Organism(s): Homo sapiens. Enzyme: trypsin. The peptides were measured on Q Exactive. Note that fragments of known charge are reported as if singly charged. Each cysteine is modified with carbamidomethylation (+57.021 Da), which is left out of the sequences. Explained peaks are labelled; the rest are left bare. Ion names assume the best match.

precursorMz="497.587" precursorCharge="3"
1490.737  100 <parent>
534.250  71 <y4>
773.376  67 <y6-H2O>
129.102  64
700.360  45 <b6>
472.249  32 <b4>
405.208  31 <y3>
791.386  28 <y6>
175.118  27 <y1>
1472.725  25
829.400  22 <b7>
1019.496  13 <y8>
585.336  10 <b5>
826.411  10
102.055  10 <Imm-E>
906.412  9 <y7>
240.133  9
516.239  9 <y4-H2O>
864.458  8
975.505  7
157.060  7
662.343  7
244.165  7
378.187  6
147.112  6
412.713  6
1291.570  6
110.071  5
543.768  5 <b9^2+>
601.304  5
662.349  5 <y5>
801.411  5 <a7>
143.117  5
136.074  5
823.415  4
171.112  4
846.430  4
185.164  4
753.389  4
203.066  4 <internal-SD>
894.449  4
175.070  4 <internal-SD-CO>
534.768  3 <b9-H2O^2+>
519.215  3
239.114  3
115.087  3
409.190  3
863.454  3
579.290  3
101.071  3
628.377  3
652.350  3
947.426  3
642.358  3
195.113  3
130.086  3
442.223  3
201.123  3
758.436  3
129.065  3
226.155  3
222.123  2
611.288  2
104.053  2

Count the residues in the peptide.
It has 12 residues.

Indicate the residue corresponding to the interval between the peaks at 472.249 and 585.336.
Gap: 113.087 | Match: leucine or isoleucine (L/I) | Residue mass: 113.084

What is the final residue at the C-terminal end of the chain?
That is arginine (R).

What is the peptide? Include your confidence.
LRSDLDEKETER
Conf.: 0.99